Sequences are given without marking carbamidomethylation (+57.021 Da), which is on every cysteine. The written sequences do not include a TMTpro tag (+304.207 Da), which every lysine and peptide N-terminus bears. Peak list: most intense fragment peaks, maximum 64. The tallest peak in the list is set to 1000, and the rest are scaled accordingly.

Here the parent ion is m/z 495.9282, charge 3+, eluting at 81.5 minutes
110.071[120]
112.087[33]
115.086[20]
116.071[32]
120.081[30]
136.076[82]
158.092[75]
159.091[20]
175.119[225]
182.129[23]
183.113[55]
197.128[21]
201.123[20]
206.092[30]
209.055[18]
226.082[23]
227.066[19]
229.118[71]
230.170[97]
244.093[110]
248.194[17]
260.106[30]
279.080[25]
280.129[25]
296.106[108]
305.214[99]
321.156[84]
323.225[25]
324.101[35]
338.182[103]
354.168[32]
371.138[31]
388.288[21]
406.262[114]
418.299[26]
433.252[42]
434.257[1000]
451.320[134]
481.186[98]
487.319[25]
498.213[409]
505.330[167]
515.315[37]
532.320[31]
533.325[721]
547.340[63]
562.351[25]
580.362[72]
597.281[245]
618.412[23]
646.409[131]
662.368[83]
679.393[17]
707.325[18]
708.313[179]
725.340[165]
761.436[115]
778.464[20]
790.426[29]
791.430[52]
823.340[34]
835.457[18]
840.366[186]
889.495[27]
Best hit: EVLDQVCYR (prob. 99%)
Elemental formula: C58[13C]7H105N15[15N]2O20S
Theoretical neutral mass: 1484.7618 Da
Matched intensity: 78%
Bonds covered: 8 of 8
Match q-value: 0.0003
Source protein: Splicing factor 3A subunit 1 (SF3A1, Q15459)
Position in protein: 238-246
Taxon: Homo sapiens
Precursor neutral mass: 1484.763 Da
Order not fixed by the main ion series: none
Labelled peaks: 175.119: y1 +R; 338.182: y2 +Y; 498.213: y3 +C; 597.281: y4 +V; 725.340: y5 +Q; 840.366: y6 +D; 434.257: b1 +E; 533.325: b2 +V; 646.409: b3 +L; 761.436: b4 +D; 889.495: b5 +Q; 158.092: y1-NH3; 321.156: y2-NH3; 481.186: y3-NH3; 708.313: y5-NH3; 823.340: y6-NH3; 515.315: b2-H2O; 406.262: a1; 505.330: a2; 618.412: a3; 201.123: internal-LD-CO; 229.118: internal-LD; 244.093: internal-DQ; 260.106: internal-VC; 296.106: internal-CY-CO; 324.101: internal-CY; 112.087: immonium R-NH3; 136.076: immonium Y; 305.214: tag ion

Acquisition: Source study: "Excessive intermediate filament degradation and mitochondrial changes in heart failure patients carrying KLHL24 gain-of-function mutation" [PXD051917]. Sampled organism(s): Homo sapiens. Enzymatic digestion was performed using trypsin. Note that the data were acquired on Orbitrap Exploris 480 with HCD fragmentation.